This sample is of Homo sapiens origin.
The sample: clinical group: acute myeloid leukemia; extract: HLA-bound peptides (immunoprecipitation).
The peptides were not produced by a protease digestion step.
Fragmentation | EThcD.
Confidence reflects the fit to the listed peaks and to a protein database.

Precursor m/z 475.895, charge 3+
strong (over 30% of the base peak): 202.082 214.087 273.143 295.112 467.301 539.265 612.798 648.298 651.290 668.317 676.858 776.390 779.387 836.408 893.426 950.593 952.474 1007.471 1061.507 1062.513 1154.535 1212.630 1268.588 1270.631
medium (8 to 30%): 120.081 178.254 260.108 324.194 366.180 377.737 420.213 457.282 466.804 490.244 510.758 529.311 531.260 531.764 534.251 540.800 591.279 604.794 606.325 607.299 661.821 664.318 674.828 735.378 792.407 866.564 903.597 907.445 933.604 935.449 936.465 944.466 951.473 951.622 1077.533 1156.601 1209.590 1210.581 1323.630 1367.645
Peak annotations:
y6 607.299
y7 664.318
y8 792.407
y10++ 510.758
y11 1077.533
y11++ 539.265
y12++ 612.798
z3 273.143
z4 420.213
z5 534.251
z6 591.279
z7 648.298
z8 776.390
z9 907.445
z11 1061.507
z11++ 531.260
z12++ 604.794
z13++ 661.821
b2 202.082
c3 366.180
c6 651.290
c7 779.387
c8 836.408
c9 893.426
c10 1007.471
c11 1154.535
c13 1268.588
z11+H 1062.513
z12+H 1209.590
z13+H 1323.630
imm F 120.081
z11++ isotope 531.764
Sequence: SNFGPMKGGNFGGR (confident, 99%)
Modifications: none
Monoisotopic mass: 1424.6619 Da
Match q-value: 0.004
Observed mass: 1424.663 Da
Order not fixed by the main ion series: none